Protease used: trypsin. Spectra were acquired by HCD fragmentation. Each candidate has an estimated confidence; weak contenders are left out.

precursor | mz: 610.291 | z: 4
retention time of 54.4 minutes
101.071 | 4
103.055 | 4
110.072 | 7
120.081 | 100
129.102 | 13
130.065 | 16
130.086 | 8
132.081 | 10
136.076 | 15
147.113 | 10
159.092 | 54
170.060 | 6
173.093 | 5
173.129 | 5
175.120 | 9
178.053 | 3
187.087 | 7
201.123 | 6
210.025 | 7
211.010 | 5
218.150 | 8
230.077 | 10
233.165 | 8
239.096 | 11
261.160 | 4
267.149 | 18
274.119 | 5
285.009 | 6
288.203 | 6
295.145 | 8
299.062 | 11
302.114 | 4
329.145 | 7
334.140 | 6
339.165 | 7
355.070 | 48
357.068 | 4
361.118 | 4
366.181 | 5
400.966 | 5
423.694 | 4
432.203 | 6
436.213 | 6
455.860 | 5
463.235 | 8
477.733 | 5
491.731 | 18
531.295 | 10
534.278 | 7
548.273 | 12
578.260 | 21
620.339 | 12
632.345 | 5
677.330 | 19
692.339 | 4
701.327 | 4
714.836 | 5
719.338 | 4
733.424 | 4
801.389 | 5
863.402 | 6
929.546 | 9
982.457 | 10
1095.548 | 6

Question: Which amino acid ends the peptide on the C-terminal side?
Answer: Lysine (K)

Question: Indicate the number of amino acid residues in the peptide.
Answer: The peptide is 20 residues long.

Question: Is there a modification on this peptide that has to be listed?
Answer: No, nothing to report.

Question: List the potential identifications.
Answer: FFHLDHGQLFEGFWVDNMAK
Confidence: almost certain, 99%

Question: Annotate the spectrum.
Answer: 147.113 is y1, 218.150 is y2, 463.235 is y4, 578.260 is y5, 677.330 is y6, 339.165 is y6++, 863.402 is y7, 295.145 is b2, 432.203 is b3, 982.457 is b8, 491.731 is b8++, 1095.548 is b9, 548.273 is b9++, 714.836 is b12++, 129.102 is y1-H2O, 130.086 is y1-NH3, 201.123 is y2-NH3, 423.694 is y7-NH3++, 267.149 is a2, 230.077 is int. DN, 233.165 is int. LF-CO, 261.160 is int. LF, 329.145 is int. VDN, 334.140 is int. FEG, 361.118 is int. DNM, 101.071 is imm. Q, 110.072 is imm. H, 120.081 is imm. F, 159.092 is imm. W

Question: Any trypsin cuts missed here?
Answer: No missed cleavages.

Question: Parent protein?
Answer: MORN repeat-containing protein 3 (MORN3, Q6PF18), residues 175 to 194.

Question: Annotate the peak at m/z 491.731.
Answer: For m/z 491.731, the assignment is b8++: the first 8 residues (FFHLDHGQ), charge 2+.

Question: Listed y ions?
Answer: y1, y2, y4, y5, y6 and y7.